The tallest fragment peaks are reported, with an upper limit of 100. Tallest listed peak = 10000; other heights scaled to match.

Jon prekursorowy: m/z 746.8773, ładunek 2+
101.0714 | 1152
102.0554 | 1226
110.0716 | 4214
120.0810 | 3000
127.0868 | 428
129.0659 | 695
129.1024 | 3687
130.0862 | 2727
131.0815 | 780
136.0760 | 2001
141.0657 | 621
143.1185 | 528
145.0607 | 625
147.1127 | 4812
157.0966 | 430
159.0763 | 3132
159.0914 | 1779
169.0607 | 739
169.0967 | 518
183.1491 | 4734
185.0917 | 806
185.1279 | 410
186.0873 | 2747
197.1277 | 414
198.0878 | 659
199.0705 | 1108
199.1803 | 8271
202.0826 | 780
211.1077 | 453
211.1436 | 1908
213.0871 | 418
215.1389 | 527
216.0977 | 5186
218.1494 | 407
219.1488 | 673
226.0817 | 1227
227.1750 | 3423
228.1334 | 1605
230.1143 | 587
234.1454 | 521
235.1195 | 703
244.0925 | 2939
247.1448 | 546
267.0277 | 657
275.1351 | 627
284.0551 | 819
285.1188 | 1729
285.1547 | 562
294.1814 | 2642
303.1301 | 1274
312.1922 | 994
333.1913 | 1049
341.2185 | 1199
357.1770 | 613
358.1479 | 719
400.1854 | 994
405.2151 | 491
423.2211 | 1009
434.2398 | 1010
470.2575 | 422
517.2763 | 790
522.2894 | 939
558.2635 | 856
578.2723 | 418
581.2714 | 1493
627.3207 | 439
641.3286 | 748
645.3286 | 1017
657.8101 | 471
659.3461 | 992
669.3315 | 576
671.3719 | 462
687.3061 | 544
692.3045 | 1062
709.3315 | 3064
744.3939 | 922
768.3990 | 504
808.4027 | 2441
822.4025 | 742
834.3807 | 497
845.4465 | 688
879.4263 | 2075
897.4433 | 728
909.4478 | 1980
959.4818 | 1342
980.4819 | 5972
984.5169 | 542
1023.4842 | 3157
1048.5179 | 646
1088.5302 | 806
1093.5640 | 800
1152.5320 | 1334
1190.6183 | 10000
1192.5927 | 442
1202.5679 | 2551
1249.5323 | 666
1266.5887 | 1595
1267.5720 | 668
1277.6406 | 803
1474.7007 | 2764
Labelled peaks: 147.1127 y1 +K | 294.1814 y2 +F | 423.2211 y3 +E | 522.2894 y4 +V | 659.3461 y5 +H | 822.4025 y6 +Y | 879.4263 y7 +G | 980.4819 y8 +T | 1093.5640 y9 +I | 1190.6183 y10 +P | 1277.6406 y11 +S | 159.0763 b2 +TG | 216.0977 b3 +G | 303.1301 b4 +S | 400.1854 b5 +P | 129.1024 y1-H2O | 130.0862 y1-NH3 | 405.2151 y3-H2O | 641.3286 y5-H2O | 141.0657 b2-H2O | 198.0878 b3-H2O | 285.1188 b4-H2O | 131.0815 a2 | 275.1351 a4 | 202.0826 int(GGS) | 312.1922 int(PIT) | 358.1479 int(GYH) | 669.3315 int(PITGYH) | 102.0554 immonium E | 110.0716 immonium H | 120.0810 immonium F | 136.0760 immonium Y
Call: TGGSPITGYHVEFK, 99%
Chemical formula: C68H101N17O21
Error: +2.8 ppm
From protein: Titin isoform X1 (ttn.1, A0AC58GHJ4)
Organism: Danio rerio
Residues the ladder does not order: T1-G2

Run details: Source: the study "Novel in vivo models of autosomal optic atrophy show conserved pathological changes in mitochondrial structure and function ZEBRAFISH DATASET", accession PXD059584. The sample originates from Danio rerio. The sample: material: larval heads. Digestion was done with trypsin. Run on Q Exactive. Multiply charged fragments may be listed at their singly charged m/z, since the data were charge-deconvoluted.